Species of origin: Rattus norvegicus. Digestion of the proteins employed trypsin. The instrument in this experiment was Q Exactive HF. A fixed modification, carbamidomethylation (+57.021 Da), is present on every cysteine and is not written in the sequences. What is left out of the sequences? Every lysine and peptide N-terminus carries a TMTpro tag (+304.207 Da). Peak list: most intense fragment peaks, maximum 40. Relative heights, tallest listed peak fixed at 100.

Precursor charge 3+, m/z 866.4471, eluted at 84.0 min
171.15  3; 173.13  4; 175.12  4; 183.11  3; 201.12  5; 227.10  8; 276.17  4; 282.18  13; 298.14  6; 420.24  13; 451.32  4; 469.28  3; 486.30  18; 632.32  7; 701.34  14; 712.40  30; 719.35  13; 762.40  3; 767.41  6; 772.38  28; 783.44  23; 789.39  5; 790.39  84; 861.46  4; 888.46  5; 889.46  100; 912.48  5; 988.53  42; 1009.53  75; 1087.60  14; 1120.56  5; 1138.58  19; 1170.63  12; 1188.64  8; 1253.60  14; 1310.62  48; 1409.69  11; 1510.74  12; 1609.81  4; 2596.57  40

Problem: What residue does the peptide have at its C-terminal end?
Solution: R = arginine.

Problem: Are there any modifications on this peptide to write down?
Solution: No, there is none to report.

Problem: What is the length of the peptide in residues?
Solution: Its length is 22 residues.

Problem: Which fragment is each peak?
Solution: 175.12 = y1; 276.17 = y2; 486.30 = y4; 712.40 = y6; 783.44 = y7; 912.48 = y8; 1009.53 = y9; 1138.58 = y10; 1253.60 = y11; 1310.62 = y12; 1409.69 = y13; 1510.74 = y14; 1609.81 = y15; 420.24 = b1; 632.32 = b3; 719.35 = b4; 790.39 = b5; 889.46 = b6; 988.53 = b7; 1087.60 = b8; 1188.64 = b9; 469.28 = y4-NH3; 1120.56 = y10-H2O; 701.34 = b4-H2O; 772.38 = b5-H2O; 1170.63 = b9-H2O; 762.40 = a5; 861.46 = a6; 173.13 = internal-VT-CO; 183.11 = internal-VT-H2O; 201.12 = internal-VT; 227.10 = internal-EP; 298.14 = internal-PEA

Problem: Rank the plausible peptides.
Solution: DPDSAVVVTVGDEPEAPEPITR (high)

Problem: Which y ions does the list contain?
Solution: y1, y2, y4, y6, y7, y8, y9, y10, y11, y12, y13, y14 and y15.

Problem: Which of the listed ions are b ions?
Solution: b1, b3, b4, b5, b6, b7, b8 and b9.

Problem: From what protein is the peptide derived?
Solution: Syntaphilin (Snph, B5DF41), residues 358 to 379.